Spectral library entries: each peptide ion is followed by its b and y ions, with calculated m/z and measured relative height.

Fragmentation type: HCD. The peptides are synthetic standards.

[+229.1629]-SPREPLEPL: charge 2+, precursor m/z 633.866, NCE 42
132.102 ... 0.100 "y1"
229.155 ... 1.000 "y2"
317.202 ... 0.280 "b1"
350.203 ... 0.150 "b4++"
358.197 ... 0.010 "y3"
398.729 ... 0.100 "b5++"
455.271 ... 0.140 "b6++"
519.793 ... 0.350 "b7++"
568.334 ... 0.070 "y5"
570.356 ... 0.050 "b3"
699.399 ... 0.060 "b4"
796.451 ... 0.020 "b5"
909.536 ... 0.050 "b6"
950.531 ... 0.080 "y8"
1038.578 ... 0.120 "b7"

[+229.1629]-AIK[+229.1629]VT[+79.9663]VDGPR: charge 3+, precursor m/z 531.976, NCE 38
175.119 ... 0.180 "y1"
272.172 ... 0.020 "y2"
301.207 ... 0.070 "b1"
329.193 ... 1.000 "y3"
386.278 ... 0.100 "b3++"
414.291 ... 0.030 "b2"
435.812 ... 0.080 "b4++"
444.220 ... 0.020 "y4"
543.289 ... 0.050 "y5"
633.367 ... 0.050 "b7++"

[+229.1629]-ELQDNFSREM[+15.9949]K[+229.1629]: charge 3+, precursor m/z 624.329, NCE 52
359.213 ... 1.000 "b1"
376.276 ... 0.330 "y1"
472.297 ... 0.490 "b2"
600.355 ... 0.230 "b3"
610.317 ... 0.030 "b8++"
715.382 ... 0.420 "b4"
829.425 ... 0.190 "b5"
976.494 ... 0.030 "b6"
1063.526 ... 0.040 "b7"
1495.705 ... 0.020 "b10"

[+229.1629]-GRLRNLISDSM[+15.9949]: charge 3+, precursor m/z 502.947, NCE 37
166.053 ... 0.323 "y1"
222.150 ... 0.031 "b2++"
253.085 ... 0.123 "y2"
356.743 ... 0.046 "b4++"
413.764 ... 0.108 "b5++"
470.306 ... 0.108 "b6++"
526.848 ... 0.108 "b7++"
556.377 ... 0.092 "b3"
570.364 ... 0.139 "b8++"
627.878 ... 1.000 "b9++"
671.394 ... 0.185 "b10++"

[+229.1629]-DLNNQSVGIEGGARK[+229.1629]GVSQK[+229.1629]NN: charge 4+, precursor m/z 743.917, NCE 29
345.197 ... 0.333 "b1"
458.281 ... 0.333 "b2"
558.665 ... 0.667 "y12+++"
572.324 ... 0.667 "b3"
658.381 ... 0.333 "y15+++"
686.367 ... 0.333 "b4"
837.494 ... 0.333 "y12++"
901.458 ... 0.333 "b6"
902.016 ... 0.333 "y13++"
987.068 ... 1.000 "y15++"

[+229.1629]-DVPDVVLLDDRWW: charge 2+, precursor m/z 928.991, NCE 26
345.197 ... 0.500 "b1"
444.266 ... 1.000 "b2"
656.345 ... 1.000 "b4"
662.305 ... 1.000 "y4"

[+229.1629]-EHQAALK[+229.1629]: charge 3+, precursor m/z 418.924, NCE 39
248.639 ... 0.240 "b2++"
312.669 ... 1.000 "b3++"
348.187 ... 0.330 "b4++"
359.213 ... 0.600 "b1"
376.276 ... 0.890 "y1"
383.706 ... 0.070 "b5++"
489.360 ... 0.590 "y2"
496.272 ... 0.990 "b2"
560.397 ... 0.540 "y3"
624.330 ... 0.070 "b3"
631.434 ... 0.290 "y4"
695.367 ... 0.030 "b4"
766.405 ... 0.050 "b5"

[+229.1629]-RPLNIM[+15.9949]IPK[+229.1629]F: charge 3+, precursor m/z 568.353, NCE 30
166.086 ... 0.030 "y1"
310.702 ... 0.210 "y3++"
355.729 ... 0.090 "b4++"
367.244 ... 0.020 "y4++"
412.271 ... 0.080 "b5++"
483.324 ... 0.060 "b2"
485.789 ... 0.450 "b6++"
523.344 ... 0.090 "y2"
542.331 ... 0.320 "b7++"
620.397 ... 1.000 "y3"
710.451 ... 0.030 "b4"
733.481 ... 0.130 "y4"
823.535 ... 0.020 "b5"
880.516 ... 0.030 "y5"
970.571 ... 0.030 "b6"
1083.655 ... 0.040 "b7"

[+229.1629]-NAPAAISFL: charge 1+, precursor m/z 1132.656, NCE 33
279.170 ... 0.020 "y2"
344.213 ... 0.560 "b1"
366.202 ... 0.010 "y3"
415.250 ... 0.970 "b2"
512.303 ... 0.100 "b3"
583.340 ... 0.440 "b4"
654.377 ... 1.000 "b5"
718.413 ... 0.090 "y7"
767.461 ... 0.520 "b6"
789.451 ... 0.020 "y8"
854.493 ... 0.270 "b7"
1001.562 ... 0.080 "b8"

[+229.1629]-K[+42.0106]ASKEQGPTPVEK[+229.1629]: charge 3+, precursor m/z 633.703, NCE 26
343.724 ... 0.040 "b4++"
351.223 ... 0.630 "y4++"
376.276 ... 0.250 "y1"
401.747 ... 0.020 "y5++"
408.245 ... 0.050 "b5++"
450.274 ... 0.210 "y6++"
472.274 ... 0.180 "b6++"
478.784 ... 0.200 "y7++"
500.785 ... 0.190 "b7++"
505.318 ... 0.330 "y2"
542.814 ... 0.060 "y8++"
549.311 ... 0.060 "b8++"
599.835 ... 0.460 "b9++"
604.387 ... 0.090 "y3"
648.361 ... 0.030 "b10++"
686.440 ... 0.040 "b4"
697.896 ... 0.070 "b11++"
701.440 ... 1.000 "y4"
762.417 ... 0.020 "b12++"
802.487 ... 0.070 "y5"
815.482 ... 0.100 "b5"
899.540 ... 0.170 "y6"
943.541 ... 0.160 "b6"
956.561 ... 0.160 "y7"
1000.562 ... 0.150 "b7"
1198.663 ... 0.100 "b9"

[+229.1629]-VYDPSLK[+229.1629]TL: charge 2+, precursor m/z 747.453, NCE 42
329.239 ... 0.700 "b1"
492.302 ... 0.210 "b2"
590.407 ... 0.210 "y3"
607.329 ... 1.000 "b3"
631.381 ... 0.040 "b7++"
703.492 ... 0.070 "y4"
704.382 ... 0.010 "b4"
790.524 ... 0.040 "y5"
791.414 ... 0.060 "b5"
887.576 ... 0.430 "y6"
904.498 ... 0.040 "b6"
1002.603 ... 0.030 "y7"
1165.667 ... 0.040 "y8"

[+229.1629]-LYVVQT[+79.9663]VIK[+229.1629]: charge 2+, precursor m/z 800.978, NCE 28
343.254 ... 0.670 "b1"
376.276 ... 1.000 "y1"
489.360 ... 0.620 "y2"
506.318 ... 0.490 "b2"
588.428 ... 0.730 "y3"
605.386 ... 0.660 "b3"
704.454 ... 0.440 "b4"
769.442 ... 0.080 "y4"
832.513 ... 0.330 "b5"
996.569 ... 0.170 "y6"
1095.638 ... 0.080 "y7"
1225.679 ... 0.180 "b8"
1258.701 ... 0.110 "y8"

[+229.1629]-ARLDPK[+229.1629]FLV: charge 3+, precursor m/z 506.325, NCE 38
229.158 ... 0.040 "b2++"
231.170 ... 0.020 "y2"
343.213 ... 1.000 "b4++"
457.308 ... 0.010 "b2"
570.369 ... 0.010 "b6++"
643.903 ... 0.010 "b7++"
685.419 ... 0.050 "b4"
735.497 ... 0.020 "y4"
832.549 ... 0.220 "y5"

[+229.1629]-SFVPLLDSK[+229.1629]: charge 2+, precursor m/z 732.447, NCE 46
317.202 ... 1.000 "b1"
376.276 ... 0.130 "y1"
463.308 ... 0.520 "y2"
464.271 ... 1.000 "b2"
563.339 ... 0.360 "b3"
578.335 ... 0.150 "y3"
660.392 ... 0.030 "b4"
691.419 ... 0.100 "y4"
773.476 ... 0.050 "b5"
804.503 ... 0.060 "y5"
901.556 ... 0.170 "y6"
1000.624 ... 0.020 "y7"
1001.587 ... 0.010 "b7"